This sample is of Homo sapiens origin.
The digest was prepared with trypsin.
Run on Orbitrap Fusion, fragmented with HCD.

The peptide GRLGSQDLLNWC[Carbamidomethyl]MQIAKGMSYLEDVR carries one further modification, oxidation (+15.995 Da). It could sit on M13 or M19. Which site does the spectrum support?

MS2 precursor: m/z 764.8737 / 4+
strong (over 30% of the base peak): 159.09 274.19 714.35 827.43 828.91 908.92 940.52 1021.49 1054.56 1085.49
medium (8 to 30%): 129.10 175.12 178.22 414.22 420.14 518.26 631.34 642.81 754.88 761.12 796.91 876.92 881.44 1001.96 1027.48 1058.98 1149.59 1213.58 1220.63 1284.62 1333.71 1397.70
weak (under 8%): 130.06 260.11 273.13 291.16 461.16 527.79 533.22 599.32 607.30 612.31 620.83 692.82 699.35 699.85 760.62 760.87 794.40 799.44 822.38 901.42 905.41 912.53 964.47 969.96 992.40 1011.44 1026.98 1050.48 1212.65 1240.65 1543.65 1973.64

On the basis of y11++ at 642.81, y9+ at 1085.49 and y12+ at 1397.70, the site that fits is M19, not M13. Site assignment: M19 (GRLGSQDLLNWC[Carbamidomethyl]MQIAKGM[Oxidation]SYLEDVR).

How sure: 0.99
Explained peaks: 714.35 b7+, 274.19 y2+, 827.43 b8+, 1054.56 b10+, 1021.49 y9-CH4SO+, 828.91 y14++, 940.52 b9+, 1085.49 y9+, 159.09 immonium W, 908.92 y15++, 631.34 y5+, 881.44 y7+, 754.88 y13-NH3++, 1001.96 y16++, 1284.62 y11+, 1058.98 y17++, 420.14 int(C[Carbamidomethyl]MQ), 1220.63 y11-CH4SO+, 518.26 y4+, 414.22 b8++, 796.91 y14-CH4SO++, 642.81 y11++, 1397.70 y12+, 761.12 precursor-NH3++++ 13C2, 1149.59 y10-CH4SO+, 876.92 y15-CH4SO++, 1213.58 y10+, 1333.71 y12-CH4SO+, 175.12 y1+, 912.53 a9+, 699.85 y12++ 13C, 969.96 y16-CH4SO++, 620.83 b11++, 607.30 y10++, 699.35 y12++, 760.62 precursor-NH3++++, 794.40 y6+, 1240.65 b11+, 1026.98 y17-CH4SO++, 1011.44 y8-NH3+, 1050.48 y17-NH3++, 1212.65 a11+, 760.87 precursor-NH3++++ 13C, 533.22 int(C[Carbamidomethyl]MQI), 260.11 int(MQ), 291.16 b6-H2O++, 527.79 b10++, 964.47 y8-CH4SO+, 461.16 int(NWC[Carbamidomethyl]), 799.44 a8+, 599.32 b6+, 612.31 b11-NH3++